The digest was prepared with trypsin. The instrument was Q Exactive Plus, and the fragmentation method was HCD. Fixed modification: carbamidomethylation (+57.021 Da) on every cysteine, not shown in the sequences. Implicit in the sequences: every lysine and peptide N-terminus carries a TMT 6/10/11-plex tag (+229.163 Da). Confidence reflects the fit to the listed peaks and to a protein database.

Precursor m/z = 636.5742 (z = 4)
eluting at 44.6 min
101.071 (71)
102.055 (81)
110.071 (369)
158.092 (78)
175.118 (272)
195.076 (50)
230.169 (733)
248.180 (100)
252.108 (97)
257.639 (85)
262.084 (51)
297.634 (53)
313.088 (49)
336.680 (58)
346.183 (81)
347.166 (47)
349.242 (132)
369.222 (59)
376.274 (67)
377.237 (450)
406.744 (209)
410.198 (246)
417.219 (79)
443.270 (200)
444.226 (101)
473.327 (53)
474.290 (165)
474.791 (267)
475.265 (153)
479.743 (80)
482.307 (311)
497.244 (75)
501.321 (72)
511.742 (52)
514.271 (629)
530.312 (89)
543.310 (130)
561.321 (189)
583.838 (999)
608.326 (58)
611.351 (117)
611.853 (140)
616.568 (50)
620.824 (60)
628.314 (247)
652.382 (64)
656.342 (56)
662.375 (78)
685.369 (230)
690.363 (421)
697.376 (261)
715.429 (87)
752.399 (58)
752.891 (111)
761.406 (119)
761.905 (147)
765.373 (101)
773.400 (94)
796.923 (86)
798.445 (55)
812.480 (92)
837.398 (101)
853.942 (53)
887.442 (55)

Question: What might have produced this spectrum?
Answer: FPSEM(ox)NAQGDKVHNPAGNR
Reliability: near certain, 99%

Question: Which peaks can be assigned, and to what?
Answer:
- immonium Q, 101.071
- immonium E, 102.055
- immonium H, 110.071
- y1-NH3, 158.092
- y1, 175.118
- whole tag, 230.169
- HN internal, 252.108
- y5++, 257.639
- M(ox)N internal, 262.084
- y3, 346.183
- a1, 349.242
- b1, 377.237
- y4, 417.219
- b2, 474.290
- y5-NH3, 497.244
- y5, 514.271
- GDK internal, 530.312
- b3-H2O, 543.310
- b3, 561.321
- y9++, 611.351
- y9++ iso1, 611.853
- y6, 628.314
- b4, 690.363
- y11++, 697.376
- y12-H2O++, 752.399
- y12-NH3++, 752.891
- y12++, 761.406
- y12++ iso1, 761.905
- y7, 765.373
- b5-CH4SO, 773.400
- y13++, 796.923
- b5, 837.398
- y14++, 853.942
- b6-CH4SO, 887.442

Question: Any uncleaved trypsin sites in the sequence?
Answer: 1 skipped, after K11.